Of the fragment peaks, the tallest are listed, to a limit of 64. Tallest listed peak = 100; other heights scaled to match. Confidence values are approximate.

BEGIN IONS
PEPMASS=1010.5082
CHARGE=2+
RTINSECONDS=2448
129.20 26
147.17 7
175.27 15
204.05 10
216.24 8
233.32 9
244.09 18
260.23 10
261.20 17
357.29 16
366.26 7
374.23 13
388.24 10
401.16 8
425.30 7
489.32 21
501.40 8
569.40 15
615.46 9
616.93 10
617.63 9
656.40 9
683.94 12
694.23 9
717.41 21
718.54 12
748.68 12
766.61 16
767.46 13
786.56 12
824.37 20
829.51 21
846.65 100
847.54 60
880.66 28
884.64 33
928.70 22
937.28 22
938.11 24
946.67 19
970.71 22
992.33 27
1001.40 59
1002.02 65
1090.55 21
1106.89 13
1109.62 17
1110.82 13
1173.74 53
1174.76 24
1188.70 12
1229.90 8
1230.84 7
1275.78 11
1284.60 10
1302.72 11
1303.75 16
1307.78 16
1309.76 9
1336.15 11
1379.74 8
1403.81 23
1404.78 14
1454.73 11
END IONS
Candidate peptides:
- FLLDKTEPEDDEAEKLK 99%
PTMs: none
Calculated monoisotopic mass: 2019.0048 Da
Explained intensity: 38%
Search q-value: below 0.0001
Residues whose order the peaks leave open: P8-D10, E12-E14
What each peak is:
y1-18 129.20
y1 147.17
a2 233.32
y2 260.23
b2 261.20
b3-17 357.29
b3 374.23
y3 388.24
b4 489.32
y6 717.41
y13^2+ 766.61
b7-18 829.51
y15^2+ 880.66
y16^2+ 937.28
precursor-18^2+ 1001.40
y10 1173.74
y10 iso1 1174.76
b10 1188.70
y11-18 1284.60
y11 1302.72
b11 1303.75
y12 1403.81
y12 iso1 1404.78

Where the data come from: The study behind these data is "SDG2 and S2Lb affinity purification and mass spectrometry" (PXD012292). The biological source of the sample is Arabidopsis thaliana. Anti-GFP or anti-MYC trap immunoprecipitation from 10-day-old seedlings in modified RIPA buffer; single SDS-PAGE gel slice, in-gel trypsin/LysC digestion; nanoLC C18 100-min gradient on Orbitrap Fusion, HCD MS/MS in ion trap. Sample details: material: seedlings; time: 10 days old. Digest: trypsin. Instrument: Orbitrap Fusion. Fragments were measured at unit resolution, so match them within 0.5 m/z.